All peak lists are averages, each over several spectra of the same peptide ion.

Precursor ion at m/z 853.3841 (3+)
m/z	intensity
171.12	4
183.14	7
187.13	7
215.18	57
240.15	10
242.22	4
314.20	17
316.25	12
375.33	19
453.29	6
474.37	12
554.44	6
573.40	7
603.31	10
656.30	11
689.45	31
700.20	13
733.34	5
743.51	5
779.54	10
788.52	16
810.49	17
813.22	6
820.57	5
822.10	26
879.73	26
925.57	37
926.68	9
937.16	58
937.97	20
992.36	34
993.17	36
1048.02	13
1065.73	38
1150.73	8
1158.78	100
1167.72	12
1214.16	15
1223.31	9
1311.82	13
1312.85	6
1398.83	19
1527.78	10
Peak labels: 215.18: a_2, 314.20: b_3, 375.33: y_3, 474.37: y_4, 656.30: y_12 2+, 689.45: y_6, 700.20: y_13 2+, 788.52: y_7, 822.10: y_15 2+, 879.73: y_16 2+, 925.57: y_8, 926.68: y_8 iso1, 937.16: y_17 2+, 1065.73: y_19 2+, 1150.73: y_10-NH3, 1158.78: y_21 2+, 1167.72: y_10, 1214.16: y_22-H2O 2+, 1223.31: y_22 2+, 1311.82: y_12, 1312.85: y_12 iso1, 1398.83: y_13, 1527.78: y_14
Peptide candidates: {"IEADEQDDDESGSLEHVSQVVEK": 0.99}
Monoisotopic mass: 2557.1304 Da
Intensity explained: 72%
Order not fixed by the main ion series: E5-Q6, G12-S13, L14-E15, S18-Q19, V21-K23

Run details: The sample under study is from Zea mays. Ion dissociation was performed by HCD. MS2 resolution: low (0.5 m/z tolerance).